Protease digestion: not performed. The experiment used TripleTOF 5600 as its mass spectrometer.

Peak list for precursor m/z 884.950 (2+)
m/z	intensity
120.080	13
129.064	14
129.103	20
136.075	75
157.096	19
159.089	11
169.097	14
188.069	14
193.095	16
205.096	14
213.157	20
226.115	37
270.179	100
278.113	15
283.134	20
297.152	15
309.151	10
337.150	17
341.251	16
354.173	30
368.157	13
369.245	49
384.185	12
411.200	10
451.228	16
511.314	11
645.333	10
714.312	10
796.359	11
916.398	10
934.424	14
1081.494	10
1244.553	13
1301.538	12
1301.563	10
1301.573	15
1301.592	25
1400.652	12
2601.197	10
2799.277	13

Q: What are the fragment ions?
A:
270.179  b(3)
136.075  Imm-Y
369.245  b(4)
129.103  a(2)
213.157  int(VL)
157.096  b(2)
341.251  a(4)
278.113  int(GYG)
1301.573  y(11)
205.096  y(1)
1244.553  y(10)
368.157  y(2)
1400.652  y(12)
796.359  y(6)
159.089  Imm-W
1081.494  y(9)

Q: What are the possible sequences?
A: GVLVVGYGDLNGKEYW - confident, 99%

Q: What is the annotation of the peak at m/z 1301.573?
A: m/z 1301.573 is labelled y(11), which refers to the last 11 residues (GYGDLNGKEYW), charge 1+.

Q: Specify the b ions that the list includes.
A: b2, b3 and b4.

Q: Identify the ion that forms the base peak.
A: m/z 270.179, ion b(3), the first 3 residues (GVL), charge 1+.